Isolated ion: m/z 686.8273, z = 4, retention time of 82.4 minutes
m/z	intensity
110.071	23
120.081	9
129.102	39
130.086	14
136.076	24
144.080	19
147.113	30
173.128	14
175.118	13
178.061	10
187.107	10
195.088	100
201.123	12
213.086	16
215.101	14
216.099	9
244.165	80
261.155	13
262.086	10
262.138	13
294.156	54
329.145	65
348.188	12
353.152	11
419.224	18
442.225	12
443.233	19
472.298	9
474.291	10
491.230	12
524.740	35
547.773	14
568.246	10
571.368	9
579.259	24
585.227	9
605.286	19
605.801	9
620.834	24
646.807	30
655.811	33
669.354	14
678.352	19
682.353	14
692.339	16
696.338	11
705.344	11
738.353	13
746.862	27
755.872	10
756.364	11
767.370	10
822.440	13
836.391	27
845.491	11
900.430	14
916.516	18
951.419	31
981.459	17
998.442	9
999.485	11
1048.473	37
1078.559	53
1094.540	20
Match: TNHIGHTGYLN(+0.98)TVTVSPDGSLC(+57.02)ASGGK
Match probability: 98%
Modified residues: deamidation on N11 and carbamidomethylation on C22
Bond coverage: 18 of 26
Taxon: Mus musculus
Measured neutral mass: 2743.280 Da
Peak labels:
195.088 internal-GH
129.102 y(1)-H2O+
1048.473 y(11)+
524.740 y(11)++
655.811 b(12)++
951.419 y(10)+
646.807 b(12)-H2O++
147.113 y(1)+
746.862 b(14)-H2O++
836.391 y(9)+
136.076 imm(Y)
579.259 y(6)+
110.071 imm(H)
1094.540 b(10)+
605.286 b(11)++
419.224 y(5)+
981.459 b(9)+
692.339 y(7)+
213.086 internal-PD
130.086 y(1)-NH3+
173.128 internal-TV-CO
547.773 b(10)++
262.138 b(5)++
261.155 y(3)+
201.123 internal-TV
348.188 y(4)+
491.230 b(9)++
696.338 b(13)-H2O++
705.344 b(13)++
353.152 b(3)+
755.872 b(14)++
187.107 y(2)-NH3+
216.099 b(2)+

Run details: The analysed material came from Mus musculus. Digested with trypsin. For these measurements the instrument was Orbitrap Exploris 480 and fragmentation was done by HCD.